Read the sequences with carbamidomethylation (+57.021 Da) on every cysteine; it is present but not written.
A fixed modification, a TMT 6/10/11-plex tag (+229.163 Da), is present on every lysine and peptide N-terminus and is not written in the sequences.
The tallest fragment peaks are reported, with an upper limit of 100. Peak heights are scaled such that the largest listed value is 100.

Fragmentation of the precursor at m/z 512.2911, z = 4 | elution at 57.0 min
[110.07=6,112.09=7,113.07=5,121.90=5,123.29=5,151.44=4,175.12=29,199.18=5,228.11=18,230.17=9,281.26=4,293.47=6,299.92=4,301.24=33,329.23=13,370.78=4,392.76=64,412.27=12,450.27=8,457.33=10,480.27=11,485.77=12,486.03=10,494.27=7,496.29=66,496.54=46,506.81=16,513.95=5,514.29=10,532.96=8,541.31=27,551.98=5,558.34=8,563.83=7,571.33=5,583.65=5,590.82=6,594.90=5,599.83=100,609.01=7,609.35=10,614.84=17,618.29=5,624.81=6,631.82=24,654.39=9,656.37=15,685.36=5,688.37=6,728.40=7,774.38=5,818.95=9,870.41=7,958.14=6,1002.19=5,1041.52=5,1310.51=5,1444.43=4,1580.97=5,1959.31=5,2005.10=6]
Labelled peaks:
175.12: y1 +R
558.34: y4 +NIR
392.76: y6(2+) +LL
450.27: y7(2+) +D
506.81: y8(2+) +I
571.33: y9(2+) +E
614.84: y10(2+) +S
329.23: b1 +V
631.82: b9(2+)
688.37: b10(2+) +L
541.31: y4-NH3
654.39: y5-NH3
412.27: b2-CH4SO
301.24: a1
496.29: parent-CH4SO(4+)
112.09: imm. R-NH3
230.17: cleaved tag
496.54: parent-CH4SO(4+) isotope
Best candidate: VM[Oxidation]VSRSEIDLLNIRR
P(correct): 99%
Could also be: none
Elemental formula: C84[13C]4H157N26[15N]O26S
Calculated mass: 2045.1618 Da
Error: -13.0 ppm
Protein: Annexin A6 (Anxa6, P14824)
Residues: 625-639
Neutral mass: 2045.135 Da
Order not shown by the fragments: M2-R5, N12-R14

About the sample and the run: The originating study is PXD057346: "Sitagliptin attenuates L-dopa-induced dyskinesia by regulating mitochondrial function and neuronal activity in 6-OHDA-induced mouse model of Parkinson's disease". This one is from Mus musculus. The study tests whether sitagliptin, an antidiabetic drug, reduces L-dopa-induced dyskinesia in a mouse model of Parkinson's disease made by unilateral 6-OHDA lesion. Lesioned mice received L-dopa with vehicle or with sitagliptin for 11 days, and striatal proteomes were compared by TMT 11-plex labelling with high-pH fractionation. The sample: run type: fraction series; material: striatum; mixed conditions: vehicle + L-dopa and sitagliptin + L-dopa; fraction: fraction 11. Proteins were subjected to digestion with trypsin. Setup: Orbitrap Exploris 240, HCD.